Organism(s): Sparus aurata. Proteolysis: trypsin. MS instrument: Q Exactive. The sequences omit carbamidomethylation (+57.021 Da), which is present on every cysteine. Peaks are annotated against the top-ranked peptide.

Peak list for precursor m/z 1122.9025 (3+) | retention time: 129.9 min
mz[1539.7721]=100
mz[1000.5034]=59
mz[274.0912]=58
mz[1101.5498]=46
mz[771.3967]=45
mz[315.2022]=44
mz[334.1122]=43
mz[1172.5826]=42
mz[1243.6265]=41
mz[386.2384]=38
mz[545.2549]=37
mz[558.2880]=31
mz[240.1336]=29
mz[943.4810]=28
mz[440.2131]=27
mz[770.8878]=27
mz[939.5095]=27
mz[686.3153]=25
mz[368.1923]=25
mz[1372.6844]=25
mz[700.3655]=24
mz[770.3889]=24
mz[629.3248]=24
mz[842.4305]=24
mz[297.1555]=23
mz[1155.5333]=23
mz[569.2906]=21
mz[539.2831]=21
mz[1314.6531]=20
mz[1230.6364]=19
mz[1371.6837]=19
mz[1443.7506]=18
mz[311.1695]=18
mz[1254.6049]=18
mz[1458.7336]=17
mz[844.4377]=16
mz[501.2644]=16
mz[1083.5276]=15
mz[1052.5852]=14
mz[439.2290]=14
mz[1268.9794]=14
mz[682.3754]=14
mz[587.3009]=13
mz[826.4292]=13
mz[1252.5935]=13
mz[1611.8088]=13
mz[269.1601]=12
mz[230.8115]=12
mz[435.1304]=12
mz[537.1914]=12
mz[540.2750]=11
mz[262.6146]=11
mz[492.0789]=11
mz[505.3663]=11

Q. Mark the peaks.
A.
  315.2022 y3 +PAK
  386.2384 y4 +A
  501.2644 y5 +D
  558.2880 y6 +G
  629.3248 y7 +A
  700.3655 y8 +A
  771.3967 y9 +A
  842.4305 y10 +A
  943.4810 y11 +T
  1000.5034 y12 +G
  1101.5498 y13 +T
  1172.5826 y14 +A
  1243.6265 y15 +A
  1314.6531 y16 +A
  1371.6837 y17 +G
  1539.7721 y19 +PA
  770.3889 y19(2+)
  587.3009 b6
  844.4377 b9 +IGS
  1230.6364 b12 +LIC
  1443.7506 b14 +NV
  540.2750 y6-H2O
  569.2906 b6-H2O
  682.3754 b7-H2O
  826.4292 b9-H2O
  939.5095 b10-H2O
  1052.5852 b11-H2O
  1611.8088 b17-NH3
  240.1336 internal AAP
  297.1555 internal GAAP
  311.1695 internal AAPA
  368.1923 internal PAGAA
  439.2290 internal PAGAAA
  770.8878 y19(2+)+i
  1372.6844 y17+i

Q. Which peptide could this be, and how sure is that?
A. ALTSVDIGSLICNVGAGGAAPAGAAATGTAAAAGDAPAK - 99%

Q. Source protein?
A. Large ribosomal subunit protein P1 (RPLP1, A0A671WN82), residues 50 to 88.

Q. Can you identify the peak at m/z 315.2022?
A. It is y3 at m/z 315.2022: the last 3 residues (PAK), charge 1+.

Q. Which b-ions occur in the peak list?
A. b6, b9, b12 and b14.

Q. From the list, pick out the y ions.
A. y3, y4, y5, y6, y7, y8, y9, y10, y11, y12, y13, y14, y15, y16, y17 and y19.